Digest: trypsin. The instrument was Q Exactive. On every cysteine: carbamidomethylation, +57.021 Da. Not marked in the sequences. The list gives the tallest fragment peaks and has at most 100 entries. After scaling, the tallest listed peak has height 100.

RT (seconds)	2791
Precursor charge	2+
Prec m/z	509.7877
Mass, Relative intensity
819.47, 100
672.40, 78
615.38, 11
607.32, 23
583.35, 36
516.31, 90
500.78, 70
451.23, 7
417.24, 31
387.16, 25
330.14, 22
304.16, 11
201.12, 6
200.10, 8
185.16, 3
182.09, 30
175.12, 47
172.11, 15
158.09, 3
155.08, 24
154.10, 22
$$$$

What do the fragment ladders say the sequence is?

Charge 2+ and m/z 509.7877 put the neutral mass of the precursor at 1017.561 Da.

y series from the C-terminal end, starting value H2O + H+ (19.018):
y1 175.12: +156.10 = R
y2 304.16: +129.04 = E
y3 417.24: +113.08 = L/I
y4 516.31: +99.07 = V
y5 615.38: +99.07 = V
y6 672.40: +57.02 = G
y7 819.47: +147.07 = F
How far from the last y ion to MH+? 199.10 = maybe A + Q; order not shown

What the steps support is [gap 199.10]FGVVLER; they leave the rest open. L stands for leucine or isoleucine, which have the same mass.

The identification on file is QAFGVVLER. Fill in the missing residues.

The gap of 199.10 is QA, calculated 199.096.
Peptide mass: 1017.561 Da (calculated).

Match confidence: 99%
Identified fragments: {"158.09": "y1-NH3", "172.11": "a2", "175.12": "y1", "182.09": "b2-H2O", "200.10": "b2", "304.16": "y2", "330.14": "b3-NH3", "387.16": "b4-NH3", "417.24": "y3", "500.78": "p-H2O++", "516.31": "y4", "615.38": "y5", "672.40": "y6", "819.47": "y7"}